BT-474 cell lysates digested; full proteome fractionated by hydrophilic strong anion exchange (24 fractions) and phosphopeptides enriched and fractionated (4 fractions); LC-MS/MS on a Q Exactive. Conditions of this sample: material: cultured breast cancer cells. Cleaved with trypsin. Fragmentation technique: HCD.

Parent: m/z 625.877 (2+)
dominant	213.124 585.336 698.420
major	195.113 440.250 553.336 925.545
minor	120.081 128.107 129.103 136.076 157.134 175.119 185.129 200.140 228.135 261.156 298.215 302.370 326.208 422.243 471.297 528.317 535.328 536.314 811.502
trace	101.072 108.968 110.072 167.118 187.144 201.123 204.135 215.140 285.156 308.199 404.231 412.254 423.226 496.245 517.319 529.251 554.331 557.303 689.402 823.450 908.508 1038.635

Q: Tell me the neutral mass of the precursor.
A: 1249.739 Da, found by subtracting 1.00728 from the m/z and multiplying the difference by 2.

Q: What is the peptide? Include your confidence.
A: [Acetyl]-LGINLLGGPLGGK, probability 99%

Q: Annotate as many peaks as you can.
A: 128.107 [a(1)] | 129.103 [y(1)-H2O] | 185.129 [a(2)] | 195.113 [b(2)-H2O] | 200.140 [internal-IN-CO] | 204.135 [y(2)] | 213.124 [b(2)] | 228.135 [internal-IN] | 261.156 [y(3)] | 285.156 [internal-GIN] | 298.215 [a(3)] | 308.199 [b(3)-H2O] | 326.208 [b(3)] | 412.254 [a(4)] | 422.243 [b(4)-H2O] | 423.226 [b(4)-NH3] | 440.250 [b(4)] | 471.297 [y(5)] | 528.317 [y(6)] | 535.328 [b(5)-H2O] | 536.314 [b(5)-NH3] | 553.336 [b(5)] | 585.336 [y(7)] | 698.420 [y(8)] | 811.502 [y(9)] | 925.545 [y(10)] | 1038.635 [y(11)]